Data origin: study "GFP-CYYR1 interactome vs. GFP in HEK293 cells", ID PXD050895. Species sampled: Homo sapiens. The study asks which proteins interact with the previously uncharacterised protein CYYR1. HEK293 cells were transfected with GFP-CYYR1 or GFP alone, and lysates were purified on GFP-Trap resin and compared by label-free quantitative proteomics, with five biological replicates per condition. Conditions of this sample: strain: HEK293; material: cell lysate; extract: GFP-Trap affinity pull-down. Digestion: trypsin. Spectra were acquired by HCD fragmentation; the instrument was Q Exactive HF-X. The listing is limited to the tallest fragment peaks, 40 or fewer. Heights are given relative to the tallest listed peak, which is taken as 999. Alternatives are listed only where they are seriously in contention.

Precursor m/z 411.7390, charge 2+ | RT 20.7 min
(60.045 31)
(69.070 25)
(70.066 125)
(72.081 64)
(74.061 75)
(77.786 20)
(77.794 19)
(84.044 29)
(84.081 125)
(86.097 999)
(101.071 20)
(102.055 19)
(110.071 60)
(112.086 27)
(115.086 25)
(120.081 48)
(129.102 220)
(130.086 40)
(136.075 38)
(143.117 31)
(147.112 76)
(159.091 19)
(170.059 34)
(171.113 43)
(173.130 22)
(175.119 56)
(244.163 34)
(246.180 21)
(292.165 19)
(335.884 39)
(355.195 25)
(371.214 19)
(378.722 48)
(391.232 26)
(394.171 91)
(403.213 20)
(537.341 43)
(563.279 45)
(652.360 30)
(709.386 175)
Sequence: IGDYKVK (confidence 99%)
Modified residues: none
Molecular formula: C38H63N9O11
Precursor mass error: -1.5 ppm
Explained intensity: 68%
Backbone bonds with an ion: 5 of 6
Observed mass: 821.463 Da
Ions assigned:
  86.10 immonium L/I
  129.10 y1-H2O
  709.39 y6
  84.08 immonium K-NH3
  147.11 y1
  72.08 immonium V
  171.11 b2
  537.34 y4
  130.09 y1-NH3
  136.08 immonium Y
  143.12 a2
  652.36 y5
  391.23 int(YKV)
  355.20 y6++
  246.18 y2
  292.17 int(YK)